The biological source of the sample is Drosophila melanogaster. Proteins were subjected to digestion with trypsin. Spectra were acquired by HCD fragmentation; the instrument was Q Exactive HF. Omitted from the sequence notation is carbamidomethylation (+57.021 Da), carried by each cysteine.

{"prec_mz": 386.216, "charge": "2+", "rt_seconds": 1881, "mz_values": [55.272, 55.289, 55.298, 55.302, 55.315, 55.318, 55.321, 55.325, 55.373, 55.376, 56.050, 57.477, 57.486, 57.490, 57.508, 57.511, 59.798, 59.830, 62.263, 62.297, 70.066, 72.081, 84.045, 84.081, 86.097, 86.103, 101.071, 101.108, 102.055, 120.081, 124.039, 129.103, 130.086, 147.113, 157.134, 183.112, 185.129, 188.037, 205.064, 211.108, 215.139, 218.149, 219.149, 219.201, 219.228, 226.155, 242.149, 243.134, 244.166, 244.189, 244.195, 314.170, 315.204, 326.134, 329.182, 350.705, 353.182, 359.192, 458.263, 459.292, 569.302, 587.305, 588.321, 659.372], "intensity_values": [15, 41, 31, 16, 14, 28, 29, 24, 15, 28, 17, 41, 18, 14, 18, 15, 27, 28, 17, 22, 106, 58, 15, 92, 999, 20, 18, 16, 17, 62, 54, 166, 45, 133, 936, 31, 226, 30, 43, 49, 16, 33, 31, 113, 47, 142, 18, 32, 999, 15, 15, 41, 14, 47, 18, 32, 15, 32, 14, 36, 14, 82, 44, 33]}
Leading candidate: AIEVDPK
Posterior probability: 0.99
Modifications: none
Chemical formula: C34H58N8O12
Cleavages seen: 5 of 6
Neutral mass: 770.417 Da
Annotated peaks:
imm P	70.066
imm V	72.081
imm E-H2O	84.045
imm K-NH3	84.081
imm L/I	86.097
imm K	101.108
imm E	102.055
y1-H2O	129.103
y1-NH3	130.086
y1	147.113
a2	157.134
b2	185.129
int. IE-CO	215.139
y2-H2O	226.155
int. IE	243.134
y2	244.166
b3	314.170
y3	359.192
y4	458.263
y5	587.305